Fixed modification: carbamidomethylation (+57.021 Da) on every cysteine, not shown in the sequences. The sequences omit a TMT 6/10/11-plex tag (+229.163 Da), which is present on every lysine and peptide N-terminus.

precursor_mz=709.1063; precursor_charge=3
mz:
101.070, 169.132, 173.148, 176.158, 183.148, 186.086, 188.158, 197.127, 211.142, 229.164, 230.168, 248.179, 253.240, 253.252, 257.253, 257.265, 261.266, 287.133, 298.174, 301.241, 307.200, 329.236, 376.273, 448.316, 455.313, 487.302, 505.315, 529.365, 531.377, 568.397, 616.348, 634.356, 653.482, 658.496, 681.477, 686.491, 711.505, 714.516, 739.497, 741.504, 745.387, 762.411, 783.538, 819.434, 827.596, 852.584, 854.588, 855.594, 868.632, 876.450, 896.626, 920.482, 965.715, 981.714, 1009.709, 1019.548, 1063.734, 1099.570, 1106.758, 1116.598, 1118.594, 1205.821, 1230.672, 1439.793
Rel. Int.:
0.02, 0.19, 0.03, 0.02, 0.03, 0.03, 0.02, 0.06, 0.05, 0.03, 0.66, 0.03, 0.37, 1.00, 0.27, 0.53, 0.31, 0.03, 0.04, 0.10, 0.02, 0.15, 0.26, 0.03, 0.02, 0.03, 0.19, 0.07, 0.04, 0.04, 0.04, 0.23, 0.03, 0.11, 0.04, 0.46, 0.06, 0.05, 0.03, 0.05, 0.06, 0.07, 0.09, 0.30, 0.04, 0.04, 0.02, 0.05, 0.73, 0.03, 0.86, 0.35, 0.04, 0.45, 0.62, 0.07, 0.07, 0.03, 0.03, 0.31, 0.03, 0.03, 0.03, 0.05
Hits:
#1 VKPLLPVTGQEEK (confidence 99%)
Formula: C89[13C]12H172N19[15N]3O26; Calculated mass: 2124.3127 Da; Share of listed intensity explained: 67%; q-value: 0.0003; Protein match: Myosin heavy chain (MGAL_10B062845, A0A8B6EPW8); Taxon: Mytilus galloprovincialis; Residues the ladder does not order: none
Interpreted peaks: immonium Q 101.07, int PV-CO 169.13, int PL-CO 183.15, int GQ 186.09, int PV 197.13, int PL 211.14, cleaved tag 230.17, int TGQ 287.13, int PVT 298.17, a1 301.24, b1 329.24, y1 376.27, int KP 455.31, y2-H2O 487.30, y2 505.32, int KPL 568.40, y3-H2O 616.35, y3 634.36, a2 658.50, int KPLL 681.48, b2 686.49, y4-NH3 745.39, y4 762.41, b3 783.54, y5 819.43, a4 868.63, b4 896.63, y6 920.48, a5 981.71, b5 1009.71, y7 1019.55, y8-NH3 1099.57, b6 1106.76, y8 1116.60, b7 1205.82

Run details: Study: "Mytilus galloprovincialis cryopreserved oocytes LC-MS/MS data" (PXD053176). Sample source (organism): Mytilus galloprovincialis. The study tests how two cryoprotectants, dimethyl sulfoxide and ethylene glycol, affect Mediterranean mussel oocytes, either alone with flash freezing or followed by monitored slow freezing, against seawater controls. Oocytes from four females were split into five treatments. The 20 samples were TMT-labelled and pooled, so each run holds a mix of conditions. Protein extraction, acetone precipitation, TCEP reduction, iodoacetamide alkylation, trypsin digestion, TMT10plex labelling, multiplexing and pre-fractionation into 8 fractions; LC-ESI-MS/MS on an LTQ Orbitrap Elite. Sample details: material: oocytes; multiplexed conditions: seawater control, DMSO 1.5 M, ethylene glycol 1.5 M, each cryoprotectant with flash freezing or monitored slow freezing; fraction: 7. Peptides were produced with trypsin as the protease. Acquired on LTQ Orbitrap Elite.